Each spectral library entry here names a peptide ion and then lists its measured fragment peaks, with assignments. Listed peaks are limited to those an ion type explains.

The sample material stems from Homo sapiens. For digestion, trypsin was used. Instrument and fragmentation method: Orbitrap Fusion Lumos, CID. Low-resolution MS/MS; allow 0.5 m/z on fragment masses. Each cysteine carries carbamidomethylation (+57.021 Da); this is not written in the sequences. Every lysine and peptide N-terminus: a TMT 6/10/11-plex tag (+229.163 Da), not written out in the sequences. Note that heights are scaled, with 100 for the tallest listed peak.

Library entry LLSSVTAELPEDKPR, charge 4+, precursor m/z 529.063
(607.02, 100)(y8 2+) (485.90, 88)(y6 2+) (693.07, 78)(y10 2+)
(462.39, 58)(y10 3+) (442.42, 56)(b7-H2O 2+) (642.51, 47)(y9 2+)
(415.93, 28)(b6 2+) (542.44, 27)(y7 2+) (572.48, 27)(b9 2+)
(729.53, 25)(b5) (515.83, 24)(b8 2+) (630.49, 13)(b4)
(451.42, 12)(b7 2+) (506.93, 10)(b8-H2O 2+) (563.42, 5)(b9-H2O 2+)
(830.68, 4)(b6) (730.50, 4)(b5 13C) (456.37, 4)(b2)
How sure: very high, 99%

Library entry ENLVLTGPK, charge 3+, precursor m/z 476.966
(399.83, 100)(b5 2+) (441.40, 99)(b6-H2O 2+) (471.02, 92)(parent-H2O 3+)
(469.89, 91)(b7-H2O 2+ or y7-H2O 2+) (450.43, 81)(b6 2+) (685.49, 68)(b4)
(530.43, 60)(y3) (473.40, 52)(y2) (237.22, 41)(y2 2+ or b2 2+)
(376.37, 38)(y1) (316.29, 36)(y4 2+) (798.56, 34)(b5)
(372.88, 29)(y5 2+) (631.48, 26)(y4) (363.83, 25)(y5-H2O 2+)
(343.32, 21)(b4 2+) (455.47, 17)(y2-H2O or b2-H2O) (265.80, 17)(y3 2+)
(586.38, 14)(b3) (956.64, 14)(b7 or y7) (899.66, 8)(b6)
(744.51, 7)(y5) (686.47, 6)(b4 13C) (726.51, 6)(y5-H2O)
(799.51, 5)(b5 13C) (531.47, 3)(y3 13C)
How sure: very high, 99%

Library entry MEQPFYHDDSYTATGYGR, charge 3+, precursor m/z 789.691
(1025.61, 100)(b6) (1205.63, 94)(y11) (862.57, 76)(b5)
(618.41, 74)(b3) (696.86, 67)(b9 2+) (671.93, 64)(y12 2+)
(1090.61, 55)(y10) (725.43, 54)(y7) (639.38, 54)(b8 2+)
(975.57, 51)(y9) (1342.67, 35)(y12) (740.42, 34)(b10 2+)
(863.47, 34)(b5 13C) (888.51, 32)(y8) (581.85, 30)(b7 2+)
(731.38, 27)(b10-H2O 2+) (624.37, 25)(y6) (812.95, 25)(b11-H2O 2+)
(553.38, 22)(y5) (997.55, 18)(a6) (490.32, 18)(b2)
(753.45, 18)(y13 2+) (899.06, 16)(b13-H2O 2+) (452.26, 13)(y4)
(949.54, 12)(b14-H2O 2+) (875.50, 12)(y15 2+) (726.42, 12)(y7 13C)
(1187.57, 12)(y11-H2O) (821.96, 11)(b11 2+) (908.03, 10)(b13 2+)
(834.49, 9)(a5)
How sure: very high, 99%

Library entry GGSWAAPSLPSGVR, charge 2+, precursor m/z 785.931
(759.52, 100)(b6) (812.64, 98)(y8) (688.51, 68)(b5)
(1056.65, 49)(b9) (883.60, 48)(y9) (954.66, 43)(y10)
(777.05, 33)(parent-H2O 2+) (617.45, 33)(b4) (515.40, 25)(y5)
(1140.76, 20)(y11) (498.37, 18)(y5-NH3) (943.63, 18)(b8)
(589.44, 17)(a4) (431.32, 15)(b3) (1038.77, 14)(b9-H2O)
(1396.87, 14)(b13) (1028.70, 13)(a9) (660.47, 12)(a5)
(731.58, 10)(a6) (1284.80, 10)(y13) (741.48, 9)(b6-H2O)
How sure: very high, 99%